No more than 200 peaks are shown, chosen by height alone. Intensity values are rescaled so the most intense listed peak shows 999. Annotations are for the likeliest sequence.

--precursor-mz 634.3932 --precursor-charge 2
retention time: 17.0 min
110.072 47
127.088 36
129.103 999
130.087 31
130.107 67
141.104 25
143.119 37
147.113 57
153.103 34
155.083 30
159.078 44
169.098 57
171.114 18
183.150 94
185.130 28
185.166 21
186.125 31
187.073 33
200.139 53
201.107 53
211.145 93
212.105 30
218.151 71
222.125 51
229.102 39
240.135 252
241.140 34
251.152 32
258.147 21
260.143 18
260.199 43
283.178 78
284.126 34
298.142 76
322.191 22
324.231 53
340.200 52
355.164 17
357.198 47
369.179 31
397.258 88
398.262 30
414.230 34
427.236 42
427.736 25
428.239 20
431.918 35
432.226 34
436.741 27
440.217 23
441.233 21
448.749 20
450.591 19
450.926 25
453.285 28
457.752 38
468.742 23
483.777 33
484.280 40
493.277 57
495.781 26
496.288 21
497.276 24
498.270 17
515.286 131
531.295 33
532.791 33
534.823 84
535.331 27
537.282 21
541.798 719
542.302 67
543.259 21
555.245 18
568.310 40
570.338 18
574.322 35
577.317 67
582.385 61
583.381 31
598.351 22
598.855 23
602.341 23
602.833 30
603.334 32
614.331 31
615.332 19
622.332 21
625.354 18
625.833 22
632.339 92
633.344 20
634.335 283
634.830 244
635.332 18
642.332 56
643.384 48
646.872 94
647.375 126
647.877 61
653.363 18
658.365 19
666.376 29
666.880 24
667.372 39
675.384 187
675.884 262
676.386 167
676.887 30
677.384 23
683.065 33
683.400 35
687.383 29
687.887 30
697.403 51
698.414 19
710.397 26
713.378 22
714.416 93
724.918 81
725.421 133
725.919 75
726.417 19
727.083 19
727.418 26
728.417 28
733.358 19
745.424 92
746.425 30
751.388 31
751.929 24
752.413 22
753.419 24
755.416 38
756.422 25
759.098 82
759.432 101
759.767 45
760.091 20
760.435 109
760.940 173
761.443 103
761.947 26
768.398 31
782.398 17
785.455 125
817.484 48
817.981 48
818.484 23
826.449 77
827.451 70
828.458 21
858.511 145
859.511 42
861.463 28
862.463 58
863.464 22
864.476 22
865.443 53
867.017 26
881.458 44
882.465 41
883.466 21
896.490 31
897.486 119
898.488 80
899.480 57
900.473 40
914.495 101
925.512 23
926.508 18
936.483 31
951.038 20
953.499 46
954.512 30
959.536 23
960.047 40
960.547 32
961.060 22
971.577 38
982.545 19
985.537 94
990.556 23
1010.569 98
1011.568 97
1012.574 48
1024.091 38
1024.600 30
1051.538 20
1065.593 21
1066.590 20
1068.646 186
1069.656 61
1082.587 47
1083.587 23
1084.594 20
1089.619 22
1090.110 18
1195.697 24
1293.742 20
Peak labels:
147.113 y1
432.226 y4
531.295 y5
632.339 y6
745.424 y7
858.511 y8
971.577 y9
1068.646 y10
534.823 y10(2+)
200.139 b2
129.103 y1-H2O
130.087 y1-NH3
614.331 y6-H2O
727.418 y7-H2O
130.107 y1-H2O iso1
615.332 y6-H2O iso1
633.344 y6 iso1
746.425 y7 iso1
859.511 y8 iso1
1069.656 y10 iso1
Plausible peptides: {"AKPIIITVGNNK": "90%"}
Mods: none
Formula: C57H102N16O16
Source protein: ParA family protein (C3Y92_20505, A0A4P6HR68)
Neutral mass: 1266.772 Da
Order not fixed by the main ion series: A1-K2, G9-N11

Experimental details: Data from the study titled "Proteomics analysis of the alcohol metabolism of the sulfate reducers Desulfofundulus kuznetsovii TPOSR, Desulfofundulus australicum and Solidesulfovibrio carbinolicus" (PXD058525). The sample: material: cells; genotype: wild type; treatment: electron donor: methanol; dose: 20 mM; medium: sulfate basal medium with cobalt and vitamin B12; time: mid-exponential phase. Protein cleavage by trypsin. Fragmentation was carried out by HCD, with Orbitrap Exploris 480 as the instrument.